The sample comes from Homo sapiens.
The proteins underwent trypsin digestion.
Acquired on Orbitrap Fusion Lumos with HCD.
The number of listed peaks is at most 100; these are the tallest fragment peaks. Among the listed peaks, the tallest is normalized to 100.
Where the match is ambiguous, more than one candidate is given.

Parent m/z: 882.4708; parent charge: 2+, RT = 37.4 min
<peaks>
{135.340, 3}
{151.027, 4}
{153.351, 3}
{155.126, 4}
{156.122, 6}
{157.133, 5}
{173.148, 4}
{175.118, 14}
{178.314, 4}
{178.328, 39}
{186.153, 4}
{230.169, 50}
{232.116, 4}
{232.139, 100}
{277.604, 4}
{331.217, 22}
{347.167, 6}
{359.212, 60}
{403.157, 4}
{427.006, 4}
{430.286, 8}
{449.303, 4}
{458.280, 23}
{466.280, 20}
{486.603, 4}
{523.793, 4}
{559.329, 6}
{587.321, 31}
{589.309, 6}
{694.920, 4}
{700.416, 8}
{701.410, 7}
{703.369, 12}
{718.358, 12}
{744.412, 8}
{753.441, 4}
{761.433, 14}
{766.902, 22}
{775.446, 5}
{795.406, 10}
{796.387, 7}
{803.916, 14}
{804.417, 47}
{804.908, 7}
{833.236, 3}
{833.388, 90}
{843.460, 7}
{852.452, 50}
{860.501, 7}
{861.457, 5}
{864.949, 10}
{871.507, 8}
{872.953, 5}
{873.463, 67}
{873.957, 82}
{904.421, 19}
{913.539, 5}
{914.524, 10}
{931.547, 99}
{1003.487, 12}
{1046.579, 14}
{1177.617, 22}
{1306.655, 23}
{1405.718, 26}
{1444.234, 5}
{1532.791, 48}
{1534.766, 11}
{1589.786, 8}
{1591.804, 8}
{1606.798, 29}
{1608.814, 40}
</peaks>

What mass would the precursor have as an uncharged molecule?
1762.927 Da, from (m/z − 1.00728) × 2.

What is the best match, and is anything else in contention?
[TMT6plex]-EVEMDAVGK[TMT6plex]DGR
Conf.: almost certain, 99%

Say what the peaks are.
175.118: y1; 230.169: whole tag; 232.139: y2; 331.217: a1; 347.167: y3; 359.212: b1; 430.286: a2; 458.280: b2; 466.280: y7++; 523.793: y8++; 559.329: a3; 587.321: b3; 589.309: y9++; 703.369: y11++; 718.358: b4; 744.412: y5-NH3; 761.433: y5; 766.902: b10++; 795.406: b11++; 833.388: b5; 860.501: y6; 873.463: p-H2O++; 873.957: p-NH3++; 904.421: b6; 913.539: y7-H2O; 914.524: y7-NH3; 931.547: y7; 1003.487: b7; 1046.579: y8; 1177.617: y9; 1306.655: y10; 1405.718: y11; 1532.791: b10